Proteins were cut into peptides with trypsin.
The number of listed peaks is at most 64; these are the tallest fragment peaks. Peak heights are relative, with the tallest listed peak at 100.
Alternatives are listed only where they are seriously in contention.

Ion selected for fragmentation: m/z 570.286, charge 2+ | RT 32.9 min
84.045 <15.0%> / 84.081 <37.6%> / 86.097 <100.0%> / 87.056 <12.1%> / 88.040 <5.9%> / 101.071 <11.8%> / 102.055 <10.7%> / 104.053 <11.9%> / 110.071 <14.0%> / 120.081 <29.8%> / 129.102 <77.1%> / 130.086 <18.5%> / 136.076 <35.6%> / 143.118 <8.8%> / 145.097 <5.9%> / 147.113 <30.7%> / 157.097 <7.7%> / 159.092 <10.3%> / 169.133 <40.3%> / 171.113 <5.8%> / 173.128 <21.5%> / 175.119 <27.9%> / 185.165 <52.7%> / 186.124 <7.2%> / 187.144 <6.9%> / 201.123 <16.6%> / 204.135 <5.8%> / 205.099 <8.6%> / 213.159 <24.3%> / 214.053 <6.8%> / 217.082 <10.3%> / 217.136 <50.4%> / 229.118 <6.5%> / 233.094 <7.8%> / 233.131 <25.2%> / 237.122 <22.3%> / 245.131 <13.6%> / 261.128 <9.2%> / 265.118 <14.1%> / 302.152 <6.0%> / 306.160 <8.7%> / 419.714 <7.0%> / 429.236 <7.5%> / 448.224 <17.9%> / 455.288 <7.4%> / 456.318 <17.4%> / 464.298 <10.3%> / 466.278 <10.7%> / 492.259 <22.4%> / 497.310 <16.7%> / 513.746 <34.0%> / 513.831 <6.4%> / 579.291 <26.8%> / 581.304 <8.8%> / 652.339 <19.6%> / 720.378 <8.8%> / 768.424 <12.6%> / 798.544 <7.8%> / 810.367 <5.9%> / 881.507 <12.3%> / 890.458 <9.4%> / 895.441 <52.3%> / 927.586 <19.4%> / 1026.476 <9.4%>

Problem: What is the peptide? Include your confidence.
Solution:
1. IMGWADKYR | 0.99

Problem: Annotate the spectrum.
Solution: y1 = 175.119, y3 = 466.278, y4 = 581.304, y5 = 652.339, y6++ = 419.714, y7 = 895.441, y7++ = 448.224, y8 = 1026.476, y8++ = 513.746, b2 = 245.131, b3 = 302.152, a2 = 217.136, imm(K-NH3) = 84.081, imm(L/I) = 86.097, imm(D) = 88.040, imm(M) = 104.053, imm(Y) = 136.076, imm(W) = 159.092

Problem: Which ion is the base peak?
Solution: m/z 86.097 represents imm(L/I), namely the immonium ion of leucine or isoleucine.